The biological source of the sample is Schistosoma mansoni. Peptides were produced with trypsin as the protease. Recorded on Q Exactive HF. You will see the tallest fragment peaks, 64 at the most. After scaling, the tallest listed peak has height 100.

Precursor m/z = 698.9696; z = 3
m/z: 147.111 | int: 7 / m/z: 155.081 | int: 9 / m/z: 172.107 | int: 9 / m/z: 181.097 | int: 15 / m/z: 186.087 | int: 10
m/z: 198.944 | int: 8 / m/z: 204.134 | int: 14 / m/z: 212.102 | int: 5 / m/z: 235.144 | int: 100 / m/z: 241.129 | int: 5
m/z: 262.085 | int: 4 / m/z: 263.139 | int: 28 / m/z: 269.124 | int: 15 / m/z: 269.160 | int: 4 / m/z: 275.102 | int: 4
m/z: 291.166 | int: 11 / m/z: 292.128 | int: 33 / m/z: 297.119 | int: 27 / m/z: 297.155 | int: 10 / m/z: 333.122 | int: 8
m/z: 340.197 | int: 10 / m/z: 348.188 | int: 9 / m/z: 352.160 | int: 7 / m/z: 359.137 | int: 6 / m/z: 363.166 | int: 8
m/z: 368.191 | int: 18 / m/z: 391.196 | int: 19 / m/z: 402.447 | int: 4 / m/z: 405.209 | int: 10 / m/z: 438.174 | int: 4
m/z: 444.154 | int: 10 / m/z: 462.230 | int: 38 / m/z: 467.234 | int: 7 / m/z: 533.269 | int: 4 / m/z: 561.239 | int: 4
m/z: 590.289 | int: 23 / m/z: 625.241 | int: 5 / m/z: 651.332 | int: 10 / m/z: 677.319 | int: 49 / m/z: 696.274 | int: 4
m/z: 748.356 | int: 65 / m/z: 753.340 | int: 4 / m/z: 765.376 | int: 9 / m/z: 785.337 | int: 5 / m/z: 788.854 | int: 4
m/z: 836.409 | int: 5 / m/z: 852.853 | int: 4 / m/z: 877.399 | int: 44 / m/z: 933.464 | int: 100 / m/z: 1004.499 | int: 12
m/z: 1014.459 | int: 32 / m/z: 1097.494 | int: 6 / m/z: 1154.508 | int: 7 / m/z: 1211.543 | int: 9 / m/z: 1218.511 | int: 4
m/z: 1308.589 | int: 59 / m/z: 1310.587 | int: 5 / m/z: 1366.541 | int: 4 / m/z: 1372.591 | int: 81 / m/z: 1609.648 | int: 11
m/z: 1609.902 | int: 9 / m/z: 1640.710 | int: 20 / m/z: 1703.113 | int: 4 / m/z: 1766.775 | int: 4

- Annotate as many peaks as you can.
  * 147.111 = y1
* 204.134 = y2
* 291.166 = y3
* 348.188 = y4
* 405.209 = y5
* 533.269 = y7
* 590.289 = y8
* 677.319 = y9
* 748.356 = y10
* 1014.459 = y12
* 1372.591 = y16
* 852.853 = y20++
* 263.139 = b2
* 391.196 = b3
* 462.230 = b4
* 1218.511 = b12
* 1097.494 = y13-CH4SO
* 1211.543 = y15-CH4SO
* 1308.589 = y16-CH4SO
* 1640.710 = y20-CH4SO
* 1154.508 = b12-CH4SO
* 235.144 = a2
* 155.081 = PG internal
* 186.087 = AGG internal
* 212.102 = PGG internal
* 262.085 = GGM[+15.9949] internal
* 292.128 = YQ internal
* 333.122 = AGGM[+15.9949] internal
* 359.137 = GGM[+15.9949]P internal
* 363.166 = YQA internal
* 625.241 = PGGM[+15.9949]HE internal

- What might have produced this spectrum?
  VYQAGGM[+15.9949]PGGM[+15.9949]HEASGAGGGSGK
Estimated confidence: 99%
Next best: none in contention

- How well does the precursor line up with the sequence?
  A theoretical m/z of 698.9704 puts the error at -1.2 ppm.

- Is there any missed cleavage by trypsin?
  The peptide contains none.